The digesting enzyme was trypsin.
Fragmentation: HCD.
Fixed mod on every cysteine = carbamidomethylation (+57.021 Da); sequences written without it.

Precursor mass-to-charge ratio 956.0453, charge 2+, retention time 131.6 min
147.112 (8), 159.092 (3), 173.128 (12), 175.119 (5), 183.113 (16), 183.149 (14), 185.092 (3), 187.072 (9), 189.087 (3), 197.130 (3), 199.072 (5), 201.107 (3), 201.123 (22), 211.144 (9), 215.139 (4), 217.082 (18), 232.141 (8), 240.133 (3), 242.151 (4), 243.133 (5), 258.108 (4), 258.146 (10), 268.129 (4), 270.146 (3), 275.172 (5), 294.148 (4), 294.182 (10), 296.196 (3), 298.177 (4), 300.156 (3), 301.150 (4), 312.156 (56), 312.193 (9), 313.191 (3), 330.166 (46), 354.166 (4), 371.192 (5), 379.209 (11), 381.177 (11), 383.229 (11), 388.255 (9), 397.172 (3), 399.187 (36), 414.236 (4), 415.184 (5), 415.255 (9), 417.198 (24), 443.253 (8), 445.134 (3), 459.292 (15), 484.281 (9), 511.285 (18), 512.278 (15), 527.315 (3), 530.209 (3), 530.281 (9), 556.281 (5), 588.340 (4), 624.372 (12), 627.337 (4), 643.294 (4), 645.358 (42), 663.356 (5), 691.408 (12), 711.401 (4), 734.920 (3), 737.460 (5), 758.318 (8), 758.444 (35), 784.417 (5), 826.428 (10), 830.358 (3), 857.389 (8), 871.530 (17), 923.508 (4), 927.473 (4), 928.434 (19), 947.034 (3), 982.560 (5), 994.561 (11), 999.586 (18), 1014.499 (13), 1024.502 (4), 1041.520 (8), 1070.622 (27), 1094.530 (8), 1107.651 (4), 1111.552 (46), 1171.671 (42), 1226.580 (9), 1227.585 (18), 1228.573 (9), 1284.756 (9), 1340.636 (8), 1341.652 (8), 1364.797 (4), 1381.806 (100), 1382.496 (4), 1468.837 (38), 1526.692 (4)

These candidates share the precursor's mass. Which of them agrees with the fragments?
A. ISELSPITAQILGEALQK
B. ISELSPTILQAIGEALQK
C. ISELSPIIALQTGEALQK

A, namely ISELSPITAQILGEALQK.

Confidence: 0.99
Peak labels:
y1: 147.112
a2: 173.128
b2-18: 183.113
internal PI-28: 183.149
internal SP: 185.092
internal GE: 187.072
internal SE-28: 189.087
internal SE-18: 199.072
b2: 201.123
internal PI: 211.144
internal IT: 215.139
internal SE: 217.082
internal QI: 242.151
internal EL: 243.133
internal GEA: 258.108
y2-17: 258.146
y2: 275.172
internal PIT-18: 294.182
internal LSP: 298.177
internal LGE: 300.156
internal TAQ: 301.150
b3-18: 312.156
internal PIT: 312.193
b3: 330.166
internal LGEA: 371.192
internal PITA: 383.229
y3: 388.255
internal ITAQ: 414.236
a4: 415.255
internal SELS: 417.198
b4: 443.253
y4: 459.292
internal PITAQ: 511.285
b5-18: 512.278
b5: 530.281
y5: 588.340
internal PITAQI: 624.372
b6: 627.337
y6: 645.358
y13^2: 691.408
y14^2: 734.920
y7: 758.444
y8: 871.530
parent-18^2: 947.034
y9-17: 982.560
y9: 999.586
y10: 1070.622
y11: 1171.671
y12: 1284.756
y13-17: 1364.797
y13: 1381.806
y14: 1468.837
Another precursor seems to contribute: VPSTEDLDAIEGIDANDPSTYNGLFGR [z=3] - y1 175.119, b2 197.130, y2 232.141, y3 379.209, y6 663.356, y7 826.428, b8 857.389, y8 927.473, b9 928.434, y9 1014.499, y10 1111.552, y11 1226.580, y14 1526.692